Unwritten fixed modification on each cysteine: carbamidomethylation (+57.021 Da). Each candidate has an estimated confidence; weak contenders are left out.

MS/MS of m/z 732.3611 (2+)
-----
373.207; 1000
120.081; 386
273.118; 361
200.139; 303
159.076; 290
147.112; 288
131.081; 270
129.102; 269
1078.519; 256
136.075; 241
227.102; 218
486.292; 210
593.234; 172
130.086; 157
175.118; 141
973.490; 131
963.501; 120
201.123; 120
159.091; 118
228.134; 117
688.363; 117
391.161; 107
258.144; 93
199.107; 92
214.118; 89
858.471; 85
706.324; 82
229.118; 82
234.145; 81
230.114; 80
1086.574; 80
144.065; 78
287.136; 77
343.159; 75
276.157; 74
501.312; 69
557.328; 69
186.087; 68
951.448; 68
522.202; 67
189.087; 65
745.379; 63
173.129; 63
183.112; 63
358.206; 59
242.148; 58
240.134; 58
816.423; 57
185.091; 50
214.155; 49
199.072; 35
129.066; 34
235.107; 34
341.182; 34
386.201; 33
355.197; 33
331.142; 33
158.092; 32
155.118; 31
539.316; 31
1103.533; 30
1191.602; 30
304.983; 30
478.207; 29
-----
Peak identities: {"y1": 147.112, "y2": 276.157, "y3": 373.207, "y4": 486.292, "y5": 557.328, "y6": 688.363, "y7": 816.423, "y8": 963.501, "y9": 1078.519, "y10": 1191.602, "b2": 159.076, "b3": 273.118, "b4": 386.201, "y1-H2O": 129.102, "y1-NH3": 130.086, "y2-H2O": 258.144, "y3-H2O": 355.197, "y5-H2O": 539.316, "a2": 131.081, "a4": 358.206, "int. AN-CO": 158.092, "int. AN": 186.087, "int. PE-CO": 199.107, "int. NI-CO": 200.139, "int. ID-CO": 201.123, "int. PE": 227.102, "int. NI": 228.134, "int. ID": 229.118, "int. QMA": 331.142, "int. NID": 343.159, "int. DFQ": 391.161, "int. FQMA": 478.207, "int. DFQM": 522.202, "F immonium": 120.081}
Candidates, best first:
1. SANIDFQMALPEK	very high, 99%
Formula: C64H102N16O21S
Calculated mass: 1462.7126 Da
Precursor error: -3.4 ppm
Explained intensity: 71%
Backbone bonds with an ion: 11 of 12
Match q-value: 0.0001
Protein: AT-rich interactive domain-containing protein 4B (Arid4b, A2CG63)
Location: 399-411
Species: Mus musculus
Measured neutral mass: 1462.708 Da
Residues the ladder does not order: S1-A2

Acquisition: Organism of origin: Mus musculus. Sample conditions: material: male germ cells; fraction: fraction 2. Proteolytic enzyme: trypsin. Mass spectrometer: Q Exactive HF. Fragmentation method: HCD.